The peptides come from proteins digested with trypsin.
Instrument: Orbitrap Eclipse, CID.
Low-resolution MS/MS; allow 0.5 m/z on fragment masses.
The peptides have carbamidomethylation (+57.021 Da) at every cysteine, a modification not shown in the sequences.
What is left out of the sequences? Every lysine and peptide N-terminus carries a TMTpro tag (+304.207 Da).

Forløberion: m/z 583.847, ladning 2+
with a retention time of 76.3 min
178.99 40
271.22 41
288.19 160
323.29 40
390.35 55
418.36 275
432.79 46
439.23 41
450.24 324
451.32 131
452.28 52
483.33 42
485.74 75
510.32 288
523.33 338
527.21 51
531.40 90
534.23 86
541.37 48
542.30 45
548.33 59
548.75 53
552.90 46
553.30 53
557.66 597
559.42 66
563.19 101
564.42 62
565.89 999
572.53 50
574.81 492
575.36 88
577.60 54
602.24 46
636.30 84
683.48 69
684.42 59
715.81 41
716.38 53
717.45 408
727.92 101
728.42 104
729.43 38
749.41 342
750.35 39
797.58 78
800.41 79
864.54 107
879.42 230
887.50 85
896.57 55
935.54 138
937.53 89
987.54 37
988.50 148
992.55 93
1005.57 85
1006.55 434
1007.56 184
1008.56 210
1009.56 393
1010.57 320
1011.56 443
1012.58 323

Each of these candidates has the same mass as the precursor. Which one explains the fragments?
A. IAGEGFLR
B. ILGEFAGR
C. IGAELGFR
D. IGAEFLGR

The peptide is ILGEFAGR (B). How many b and y ions match? 5 for A, 9 for B, 3 for C and 4 for D.

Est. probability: 99%
Assigned peaks: 390.35 -> a1 | 418.36 -> b1 | 450.24 -> y4 | 451.32 -> y4 iso1 | 531.40 -> b2 | 574.81 -> precursor-H2O(2+) | 636.30 -> y6 | 717.45 -> b4 | 749.41 -> y7 | 750.35 -> y7 iso1 | 864.54 -> b5 | 935.54 -> b6 | 992.55 -> b7